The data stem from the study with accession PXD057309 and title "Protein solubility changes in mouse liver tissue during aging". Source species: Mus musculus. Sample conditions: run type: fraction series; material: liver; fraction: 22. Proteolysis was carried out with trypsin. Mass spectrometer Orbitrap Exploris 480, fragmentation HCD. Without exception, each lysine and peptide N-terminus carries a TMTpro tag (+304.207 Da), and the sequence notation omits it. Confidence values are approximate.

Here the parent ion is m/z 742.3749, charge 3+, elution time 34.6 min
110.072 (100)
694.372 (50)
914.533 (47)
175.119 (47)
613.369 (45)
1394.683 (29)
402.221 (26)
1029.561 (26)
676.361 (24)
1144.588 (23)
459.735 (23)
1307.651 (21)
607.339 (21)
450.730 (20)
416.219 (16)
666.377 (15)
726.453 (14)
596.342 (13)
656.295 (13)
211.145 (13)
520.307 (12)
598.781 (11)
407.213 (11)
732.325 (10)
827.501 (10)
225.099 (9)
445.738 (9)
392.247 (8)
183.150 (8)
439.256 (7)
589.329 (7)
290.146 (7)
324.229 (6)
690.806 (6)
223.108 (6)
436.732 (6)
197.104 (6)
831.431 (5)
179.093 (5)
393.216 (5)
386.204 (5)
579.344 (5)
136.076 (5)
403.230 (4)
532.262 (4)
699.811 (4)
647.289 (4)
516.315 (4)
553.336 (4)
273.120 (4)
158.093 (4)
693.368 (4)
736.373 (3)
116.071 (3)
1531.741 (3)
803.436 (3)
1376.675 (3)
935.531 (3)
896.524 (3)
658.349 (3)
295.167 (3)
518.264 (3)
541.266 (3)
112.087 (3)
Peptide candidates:
* SQSSHSYDDSTLPLIDR - 0.99
Modifications: only the fixed ones | Formula: C88[13C]7H150N24[15N]2O35 | Monoisotopic mass: 2224.0932 Da | Precursor error: +4.3 ppm | Protein match: Catenin delta-1 (Ctnnd1, P30999) | Residues: 859-875 | Organism: Mus musculus | Neutral mass: 2224.103 Da | Order taken from the database: none
Peaks accounted for: 110.07 is Imm-H; 694.37 is b4; 914.53 is y8; 175.12 is y1; 613.37 is y5; 1394.68 is y12; 1029.56 is y9; 676.36 is b4-H2O; 1144.59 is y10; 459.74 is b6²⁺; 1307.65 is y11; 607.34 is b3; 450.73 is b6-H2O²⁺; 416.22 is b5²⁺; 666.38 is a4; 726.45 is y6; 596.34 is y5-NH3; 656.30 is b9²⁺; 211.15 is int. LP; 520.31 is b2; 598.78 is b8²⁺; 407.21 is b5-H2O²⁺; 827.50 is y7; 225.10 is int. SH; 392.25 is b1; 183.15 is int. LP-CO; 439.26 is int. PLID; 589.33 is b3-H2O; 290.15 is y2; 324.23 is int. LPL; 690.81 is b10-H2O²⁺; 197.10 is int. SH-CO; 831.43 is b5; 386.20 is y3-NH3; 579.34 is a3; 136.08 is Imm-Y; 403.23 is y3; 532.26 is b7-H2O²⁺; 699.81 is b10²⁺; 647.29 is b9-H2O²⁺; 516.32 is y4; 273.12 is y2-NH3; 158.09 is y1-NH3; 736.37 is precursor-H2O³⁺; 1531.74 is y13; 803.44 is a5; 1376.68 is y12-H2O; 896.52 is y8-H2O; 541.27 is b7²⁺; 112.09 is Imm-R-NH3